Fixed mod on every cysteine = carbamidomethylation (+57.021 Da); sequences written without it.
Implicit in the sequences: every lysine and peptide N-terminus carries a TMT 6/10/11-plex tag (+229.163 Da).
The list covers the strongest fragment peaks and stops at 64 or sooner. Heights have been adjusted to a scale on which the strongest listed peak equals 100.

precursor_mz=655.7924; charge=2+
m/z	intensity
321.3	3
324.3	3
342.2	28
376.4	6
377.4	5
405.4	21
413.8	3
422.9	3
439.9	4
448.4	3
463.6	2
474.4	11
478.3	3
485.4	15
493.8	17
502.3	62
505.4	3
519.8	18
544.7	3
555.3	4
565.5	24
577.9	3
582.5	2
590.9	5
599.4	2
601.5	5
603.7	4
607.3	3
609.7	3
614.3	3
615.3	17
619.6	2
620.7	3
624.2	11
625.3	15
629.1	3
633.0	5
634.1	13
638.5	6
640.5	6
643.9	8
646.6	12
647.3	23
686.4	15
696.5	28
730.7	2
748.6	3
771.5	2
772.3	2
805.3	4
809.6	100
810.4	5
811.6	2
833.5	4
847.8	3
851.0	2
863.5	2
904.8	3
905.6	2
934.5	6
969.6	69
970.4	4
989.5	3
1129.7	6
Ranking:
- M(+15.99)TFALCCY | 99%
Mods: oxidation on M1
Molecular formula: C54[13C]4H88N11[15N]O16S3
Monoisotopic mass: 1309.5708 Da
Error: -0.4 ppm
Explained intensity: 55%
Bonds covered: 7 of 7
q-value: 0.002
Species: Mus musculus
Neutral mass: 1309.570 Da
Residues whose order the peaks leave open: none
Assignments:
* 342.2 = y2 +CY
* 502.3 = y3 +C
* 615.3 = y4 +L
* 686.4 = y5 +A
* 833.5 = y6 +F
* 934.5 = y7 +T
* 478.3 = b2 +M(+15.99)T
* 625.3 = b3 +F
* 696.5 = b4 +A
* 809.6 = b5 +L
* 969.6 = b6 +C
* 1129.7 = b7 +C
* 324.3 = y2-H2O
* 607.3 = b3-H2O
* 810.4 = b5 iso1
* 970.4 = b6 iso1

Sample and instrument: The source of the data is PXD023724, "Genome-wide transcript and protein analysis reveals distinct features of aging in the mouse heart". Sample species: Mus musculus. Experimental condition: strain: Diversity Outbred; material: heart; mixed in run: 10 mice of ages 6, 12 and 18 months, both sexes. The digesting enzyme was trypsin. Instrument = Orbitrap Fusion; fragmentation = CID. Low-resolution MS/MS; allow 0.5 m/z on fragment masses.